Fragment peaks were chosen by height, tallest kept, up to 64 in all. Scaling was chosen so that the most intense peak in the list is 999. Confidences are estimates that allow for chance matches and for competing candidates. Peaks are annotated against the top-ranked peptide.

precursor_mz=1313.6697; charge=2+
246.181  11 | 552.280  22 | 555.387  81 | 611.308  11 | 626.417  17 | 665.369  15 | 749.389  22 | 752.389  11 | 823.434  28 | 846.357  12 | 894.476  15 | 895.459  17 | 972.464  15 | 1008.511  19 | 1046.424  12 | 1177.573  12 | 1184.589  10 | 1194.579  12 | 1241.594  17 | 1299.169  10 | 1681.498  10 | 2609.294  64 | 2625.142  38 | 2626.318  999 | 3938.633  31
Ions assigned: y2 +VK = 246.18, y5 +PVL = 555.39, y6 +A = 626.42, b4 = 552.28, b5 +I = 665.37, b7 +TG = 823.43, b8 +A = 894.48, b9 +N = 1008.51, b11 +EG = 1194.58, y19-H2O 2+ = 972.46, b6-NH3 = 749.39, b11-NH3 = 1177.57, precursor = 2626.32
Top hit: LFQYITGANEGGIQM(ox)EMTAPVLVK [45%]; or LFQYITGANEGGIQMEM(ox)TAPVLVK [45%]
The doubt is over which residue is modified.
Protein: Heme-binding protein 1 (soul5l, A0A8C9WRI0)
Residues: 90-113

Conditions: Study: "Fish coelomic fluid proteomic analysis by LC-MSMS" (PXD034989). The proteins were cleaved with trypsin. Analysis was carried out on timsTOF Pro.